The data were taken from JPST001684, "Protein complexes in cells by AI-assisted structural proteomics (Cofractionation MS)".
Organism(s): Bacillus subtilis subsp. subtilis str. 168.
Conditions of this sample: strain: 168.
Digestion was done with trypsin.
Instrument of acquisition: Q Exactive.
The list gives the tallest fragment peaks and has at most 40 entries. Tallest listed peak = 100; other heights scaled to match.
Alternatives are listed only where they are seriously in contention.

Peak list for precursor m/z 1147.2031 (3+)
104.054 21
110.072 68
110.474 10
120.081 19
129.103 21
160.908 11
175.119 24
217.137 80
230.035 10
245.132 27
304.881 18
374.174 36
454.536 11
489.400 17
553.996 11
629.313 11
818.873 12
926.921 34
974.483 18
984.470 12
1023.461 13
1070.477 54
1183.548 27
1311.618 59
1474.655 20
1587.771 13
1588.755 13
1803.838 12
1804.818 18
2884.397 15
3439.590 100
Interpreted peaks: imm M (104.054) | imm H (110.072) | imm F (120.081) | y1 (175.119) | a2 (217.137) | b2 (245.132) | b3 (374.174) | b14 2+ (818.873) | b16 2+ (926.921) | y8 (1070.477) | y9 (1183.548) | y10 (1311.618) | y11 (1474.655) | y12 (1587.771) | y14 (1803.838) | prec (3439.590)
Assignment: MLEYGFKDDSLSLHTDLYQINMAETYWR
Est. probability: 0.90
Modified residues: none | Formula: C155H227N37O48S2 | Share of listed intensity explained: 74% | Bond coverage: 9 of 27 | From protein: Nicotinate phosphoribosyltransferase (pncB, O32090) | Protein positions: 1-28 | Taxon: Bacillus subtilis | Observed mass: 3438.587 Da | Order taken from the database: M1-L2, Y4-H14, T15-D16, N21-W27